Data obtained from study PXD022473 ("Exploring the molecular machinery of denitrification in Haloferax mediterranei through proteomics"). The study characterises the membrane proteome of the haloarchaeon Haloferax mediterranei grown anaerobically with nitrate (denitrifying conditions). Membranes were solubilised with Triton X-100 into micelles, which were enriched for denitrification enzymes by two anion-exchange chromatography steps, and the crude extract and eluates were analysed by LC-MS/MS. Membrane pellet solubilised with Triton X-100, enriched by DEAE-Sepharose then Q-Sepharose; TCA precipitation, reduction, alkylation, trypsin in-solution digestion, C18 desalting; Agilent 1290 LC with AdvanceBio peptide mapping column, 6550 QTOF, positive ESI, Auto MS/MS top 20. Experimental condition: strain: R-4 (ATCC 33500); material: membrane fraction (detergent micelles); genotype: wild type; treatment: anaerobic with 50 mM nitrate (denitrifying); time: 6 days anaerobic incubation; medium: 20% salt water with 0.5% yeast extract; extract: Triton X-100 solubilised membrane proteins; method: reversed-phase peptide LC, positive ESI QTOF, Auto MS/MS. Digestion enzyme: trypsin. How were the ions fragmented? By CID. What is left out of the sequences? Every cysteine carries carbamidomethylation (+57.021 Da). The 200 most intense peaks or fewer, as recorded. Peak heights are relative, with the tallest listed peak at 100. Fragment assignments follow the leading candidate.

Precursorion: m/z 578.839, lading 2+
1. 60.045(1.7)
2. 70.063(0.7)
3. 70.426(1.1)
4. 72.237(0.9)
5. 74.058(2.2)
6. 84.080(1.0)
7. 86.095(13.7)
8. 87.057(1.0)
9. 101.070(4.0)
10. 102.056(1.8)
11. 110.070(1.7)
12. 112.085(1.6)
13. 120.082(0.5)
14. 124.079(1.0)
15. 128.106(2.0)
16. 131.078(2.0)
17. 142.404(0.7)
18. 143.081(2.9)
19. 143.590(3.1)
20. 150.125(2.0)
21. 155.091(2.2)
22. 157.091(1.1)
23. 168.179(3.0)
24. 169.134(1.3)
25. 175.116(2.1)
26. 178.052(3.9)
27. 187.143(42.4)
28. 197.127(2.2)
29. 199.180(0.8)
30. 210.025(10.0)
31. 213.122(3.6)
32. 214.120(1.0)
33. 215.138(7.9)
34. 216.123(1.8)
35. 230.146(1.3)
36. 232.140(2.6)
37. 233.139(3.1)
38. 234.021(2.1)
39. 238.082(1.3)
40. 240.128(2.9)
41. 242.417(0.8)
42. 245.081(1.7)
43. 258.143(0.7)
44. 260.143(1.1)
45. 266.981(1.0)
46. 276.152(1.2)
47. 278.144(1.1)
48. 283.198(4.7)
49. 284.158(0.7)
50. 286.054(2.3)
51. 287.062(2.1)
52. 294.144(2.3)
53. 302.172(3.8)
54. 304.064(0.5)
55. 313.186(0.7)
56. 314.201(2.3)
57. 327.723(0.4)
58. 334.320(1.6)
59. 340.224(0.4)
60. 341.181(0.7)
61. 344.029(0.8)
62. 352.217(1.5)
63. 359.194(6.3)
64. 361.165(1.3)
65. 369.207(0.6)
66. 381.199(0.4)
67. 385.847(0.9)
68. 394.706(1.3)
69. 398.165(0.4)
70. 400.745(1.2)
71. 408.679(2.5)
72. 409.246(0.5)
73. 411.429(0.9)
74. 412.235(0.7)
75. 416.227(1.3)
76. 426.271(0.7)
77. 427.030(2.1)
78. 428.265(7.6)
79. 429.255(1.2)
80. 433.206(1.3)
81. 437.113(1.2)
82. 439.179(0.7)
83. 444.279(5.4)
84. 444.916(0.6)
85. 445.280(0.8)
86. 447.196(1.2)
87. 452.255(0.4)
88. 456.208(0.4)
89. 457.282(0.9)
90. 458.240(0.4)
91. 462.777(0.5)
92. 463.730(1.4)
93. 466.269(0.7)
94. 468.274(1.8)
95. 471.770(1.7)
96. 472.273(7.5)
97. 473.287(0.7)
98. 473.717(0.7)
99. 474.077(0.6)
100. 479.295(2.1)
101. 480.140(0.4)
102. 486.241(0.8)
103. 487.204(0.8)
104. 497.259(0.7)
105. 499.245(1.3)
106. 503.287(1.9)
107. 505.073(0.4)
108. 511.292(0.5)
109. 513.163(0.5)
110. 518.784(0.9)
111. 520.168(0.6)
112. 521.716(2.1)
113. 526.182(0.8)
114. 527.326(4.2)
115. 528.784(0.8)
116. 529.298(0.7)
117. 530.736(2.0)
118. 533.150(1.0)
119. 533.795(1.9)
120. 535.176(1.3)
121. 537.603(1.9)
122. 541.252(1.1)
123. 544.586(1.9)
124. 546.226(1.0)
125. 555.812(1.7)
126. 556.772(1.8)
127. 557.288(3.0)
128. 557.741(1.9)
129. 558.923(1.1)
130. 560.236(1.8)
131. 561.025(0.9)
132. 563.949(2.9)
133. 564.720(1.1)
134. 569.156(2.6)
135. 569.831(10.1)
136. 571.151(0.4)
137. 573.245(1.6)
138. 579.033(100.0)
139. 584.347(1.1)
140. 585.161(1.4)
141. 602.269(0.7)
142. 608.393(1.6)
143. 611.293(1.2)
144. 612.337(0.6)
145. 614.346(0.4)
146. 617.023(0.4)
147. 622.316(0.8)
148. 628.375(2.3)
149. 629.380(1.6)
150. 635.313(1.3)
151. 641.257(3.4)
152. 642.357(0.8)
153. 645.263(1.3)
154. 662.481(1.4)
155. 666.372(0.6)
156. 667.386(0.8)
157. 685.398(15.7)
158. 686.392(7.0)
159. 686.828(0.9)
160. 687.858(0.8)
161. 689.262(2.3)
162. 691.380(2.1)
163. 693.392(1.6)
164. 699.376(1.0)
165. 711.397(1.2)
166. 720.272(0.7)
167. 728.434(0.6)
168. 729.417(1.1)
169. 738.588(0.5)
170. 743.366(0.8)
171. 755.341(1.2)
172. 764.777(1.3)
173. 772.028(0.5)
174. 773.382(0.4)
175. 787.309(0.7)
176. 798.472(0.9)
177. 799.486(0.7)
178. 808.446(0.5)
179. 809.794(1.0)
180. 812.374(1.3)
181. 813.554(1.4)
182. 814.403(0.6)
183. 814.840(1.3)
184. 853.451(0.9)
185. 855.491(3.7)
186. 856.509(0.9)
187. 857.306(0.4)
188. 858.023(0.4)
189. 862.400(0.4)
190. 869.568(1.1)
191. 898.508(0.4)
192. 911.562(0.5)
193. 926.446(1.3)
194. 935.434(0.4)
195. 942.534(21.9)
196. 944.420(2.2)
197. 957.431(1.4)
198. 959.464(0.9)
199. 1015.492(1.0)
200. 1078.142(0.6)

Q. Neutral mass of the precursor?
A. 1155.663 Da = 2 × (m/z − 1.00728).

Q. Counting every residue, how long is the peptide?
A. It contains 12 residues.

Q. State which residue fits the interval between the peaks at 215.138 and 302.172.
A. The gap comes to 87.034. The residue that fits is serine (S), residue mass 87.032.

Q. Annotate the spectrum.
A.
y1+ 175.116
y2+ 232.140
y4+ 428.265
y5+ 527.326
y6+ 628.375
y7+ 685.398
y8+ 798.472
y9+ 855.491
y10+ 942.534
y10++ 471.770
b2+ 215.138
b3+ 302.172
b4+ 359.194
b5+ 472.273
b6+ 529.298
b8+ 729.417
y7-H2O+ 667.386
b2-H2O+ 197.127
b3-H2O+ 284.158
b4-H2O+ 341.181
b6-H2O+ 511.292
b7-H2O+ 612.337
b8-H2O+ 711.397
b9-H2O+ 808.446
a2+ 187.143
a5+ 444.279
precursor-H2O++ 569.831
internal-ISG 258.143
S immonium 60.045
P immonium 70.063
L/I immonium 86.095
R-NH3 immonium 112.085
a5+ isotope 445.280
y6+ isotope 629.380

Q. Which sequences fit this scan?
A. TISGIGTVPVGR
Conf.: very high

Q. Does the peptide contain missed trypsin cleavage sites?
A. It has none.